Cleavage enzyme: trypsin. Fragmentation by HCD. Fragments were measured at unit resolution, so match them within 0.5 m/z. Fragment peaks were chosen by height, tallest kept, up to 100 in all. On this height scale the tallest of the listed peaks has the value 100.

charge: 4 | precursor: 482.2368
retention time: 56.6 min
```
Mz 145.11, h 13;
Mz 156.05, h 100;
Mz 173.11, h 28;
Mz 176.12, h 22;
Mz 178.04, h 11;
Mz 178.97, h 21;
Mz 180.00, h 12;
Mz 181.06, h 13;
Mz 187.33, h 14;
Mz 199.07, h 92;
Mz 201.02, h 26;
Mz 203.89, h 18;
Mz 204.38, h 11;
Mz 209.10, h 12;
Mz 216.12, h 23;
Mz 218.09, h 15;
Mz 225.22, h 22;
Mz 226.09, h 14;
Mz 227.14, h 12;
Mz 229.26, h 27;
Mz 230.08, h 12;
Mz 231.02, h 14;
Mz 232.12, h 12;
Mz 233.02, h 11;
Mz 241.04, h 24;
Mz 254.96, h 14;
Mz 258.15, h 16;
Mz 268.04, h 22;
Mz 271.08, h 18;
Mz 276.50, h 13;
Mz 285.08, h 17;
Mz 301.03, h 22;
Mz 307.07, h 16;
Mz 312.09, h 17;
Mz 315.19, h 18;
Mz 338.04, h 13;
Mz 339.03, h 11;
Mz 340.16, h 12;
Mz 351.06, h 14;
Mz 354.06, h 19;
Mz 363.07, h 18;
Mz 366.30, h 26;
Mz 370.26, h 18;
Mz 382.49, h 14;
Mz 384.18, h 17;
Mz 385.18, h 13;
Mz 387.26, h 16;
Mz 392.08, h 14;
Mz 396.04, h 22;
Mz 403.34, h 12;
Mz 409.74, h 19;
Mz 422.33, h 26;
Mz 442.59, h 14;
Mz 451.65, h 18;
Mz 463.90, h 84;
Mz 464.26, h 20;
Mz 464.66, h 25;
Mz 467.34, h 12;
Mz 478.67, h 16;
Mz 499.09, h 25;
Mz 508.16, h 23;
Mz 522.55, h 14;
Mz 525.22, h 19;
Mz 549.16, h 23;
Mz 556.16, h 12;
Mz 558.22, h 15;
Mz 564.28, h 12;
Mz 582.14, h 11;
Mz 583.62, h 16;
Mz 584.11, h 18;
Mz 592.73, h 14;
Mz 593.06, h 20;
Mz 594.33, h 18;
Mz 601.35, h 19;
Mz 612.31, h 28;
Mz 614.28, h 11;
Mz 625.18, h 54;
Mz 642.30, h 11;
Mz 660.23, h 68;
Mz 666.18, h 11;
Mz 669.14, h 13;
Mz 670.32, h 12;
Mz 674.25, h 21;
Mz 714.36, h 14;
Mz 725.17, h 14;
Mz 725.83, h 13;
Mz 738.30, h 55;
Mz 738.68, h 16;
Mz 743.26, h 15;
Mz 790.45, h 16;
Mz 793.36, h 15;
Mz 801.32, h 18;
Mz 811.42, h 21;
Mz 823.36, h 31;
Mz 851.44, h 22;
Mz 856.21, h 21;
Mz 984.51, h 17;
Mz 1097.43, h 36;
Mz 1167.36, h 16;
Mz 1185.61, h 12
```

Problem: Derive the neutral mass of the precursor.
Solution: Subtract 1.00728 from the m/z and multiply the result by 4: 1924.918 Da.

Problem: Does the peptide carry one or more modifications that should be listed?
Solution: No modifications to list.

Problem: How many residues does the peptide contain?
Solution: Residues: 16.

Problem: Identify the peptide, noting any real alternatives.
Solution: LSQEFHSLEDKLDLDH - near certain

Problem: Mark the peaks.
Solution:
156.05,y1
201.02,b2
271.08,y2
312.09,b3-NH3
384.18,y3
499.09,y4
549.16,y9^2
592.73,y10^2
612.31,y5
801.32,a7
1097.43,y9

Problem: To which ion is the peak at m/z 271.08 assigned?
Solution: m/z 271.08 is assigned as y2, that is, the last 2 residues (DH), charge 1+.

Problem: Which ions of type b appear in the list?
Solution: b2.

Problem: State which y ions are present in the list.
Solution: y1, y2, y3, y4, y5, y9 and y10.